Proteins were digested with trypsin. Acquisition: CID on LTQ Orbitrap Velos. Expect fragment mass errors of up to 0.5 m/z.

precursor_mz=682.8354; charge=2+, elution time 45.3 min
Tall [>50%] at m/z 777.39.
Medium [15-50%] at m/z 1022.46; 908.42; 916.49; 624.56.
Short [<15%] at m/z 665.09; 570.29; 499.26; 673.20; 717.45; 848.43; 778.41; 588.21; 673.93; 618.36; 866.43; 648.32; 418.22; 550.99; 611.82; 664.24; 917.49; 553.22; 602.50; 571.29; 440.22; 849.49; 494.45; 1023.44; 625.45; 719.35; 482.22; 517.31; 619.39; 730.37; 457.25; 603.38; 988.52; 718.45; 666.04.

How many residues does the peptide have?
It has 12 residues.

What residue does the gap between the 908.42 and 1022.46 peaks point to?
The match is asparagine (N): gap 114.04, residue mass 114.04.

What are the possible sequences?
AASINMPYVNER
Posterior probability: 0.99

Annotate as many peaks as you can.
418.22 y3+; 517.31 y4+; 777.39 y6+; 908.42 y7+; 1022.46 y8+; 611.82 y10++; 457.25 b5+; 588.21 b6+; 848.43 b8+; 499.26 y4-H2O+; 440.22 b5-NH3+; 570.29 b6-H2O+; 673.93 precursor-H2O++; 778.41 y6+ 13C; 849.49 b8+ 13C; 1023.44 y8+ 13C

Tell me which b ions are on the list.
b5, b6 and b8.

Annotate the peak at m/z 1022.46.
At m/z 1022.46 the ion is y8+, which denotes the last 8 residues (NMPYVNER), charge 1+.

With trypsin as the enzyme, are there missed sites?
No site was missed.

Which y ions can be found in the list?
y3, y4, y6, y7, y8 and y10.